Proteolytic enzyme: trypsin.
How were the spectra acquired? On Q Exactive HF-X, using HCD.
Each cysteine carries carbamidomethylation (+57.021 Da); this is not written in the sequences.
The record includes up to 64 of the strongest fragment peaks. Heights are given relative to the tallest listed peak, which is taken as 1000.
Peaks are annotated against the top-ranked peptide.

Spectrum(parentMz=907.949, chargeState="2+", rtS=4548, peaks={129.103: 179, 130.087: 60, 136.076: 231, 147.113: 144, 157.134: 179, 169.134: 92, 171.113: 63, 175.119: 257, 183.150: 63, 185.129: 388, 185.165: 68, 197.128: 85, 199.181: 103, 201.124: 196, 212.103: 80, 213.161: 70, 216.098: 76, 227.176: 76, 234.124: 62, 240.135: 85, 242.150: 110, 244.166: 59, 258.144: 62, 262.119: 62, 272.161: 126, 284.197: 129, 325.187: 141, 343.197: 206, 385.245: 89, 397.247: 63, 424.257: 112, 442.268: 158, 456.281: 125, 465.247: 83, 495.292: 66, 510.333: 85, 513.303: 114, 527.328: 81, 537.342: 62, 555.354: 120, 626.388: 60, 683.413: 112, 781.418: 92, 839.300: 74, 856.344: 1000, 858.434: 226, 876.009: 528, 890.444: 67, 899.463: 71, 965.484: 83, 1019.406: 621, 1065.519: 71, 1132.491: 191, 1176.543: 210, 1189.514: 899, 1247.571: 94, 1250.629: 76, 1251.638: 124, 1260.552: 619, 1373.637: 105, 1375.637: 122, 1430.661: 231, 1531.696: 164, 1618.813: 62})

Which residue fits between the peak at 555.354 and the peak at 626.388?
The step is 71.034; alanine (A) has residue mass 71.037 and matches it.

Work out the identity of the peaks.
mz,ion
175.119,y1 +R
856.344,y6
1019.406,y7 +Y
1132.491,y8 +L
1189.514,y9 +G
1260.552,y10 +A
1373.637,y11 +L
1430.661,y12 +G
1531.696,y13 +T
185.129,b2 +AL
284.197,b3 +V
385.245,b4 +T
442.268,b5 +G
555.354,b6 +L
626.388,b7 +A
683.413,b8 +G
424.257,b5-H2O
537.342,b6-H2O
157.134,a2
171.113,int. GL
185.165,int. LV-CO
201.124,int. VT
213.161,int. LV
240.135,int. VTG-H2O
242.150,int. GLA
258.144,int. VTG
272.161,int. TGL
343.197,int. TGLA
136.076,Y immonium

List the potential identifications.
ALVTGLAGLYPCTYCR (99%)

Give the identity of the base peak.
The peak at m/z 856.344 is assigned to y6, which represents the last 6 residues (PCTYCR), charge 1+.

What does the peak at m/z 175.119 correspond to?
Assignment for m/z 175.119: y1, i.e. the last residue (R), charge 1+.

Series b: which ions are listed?
b2, b3, b4, b5, b6, b7 and b8.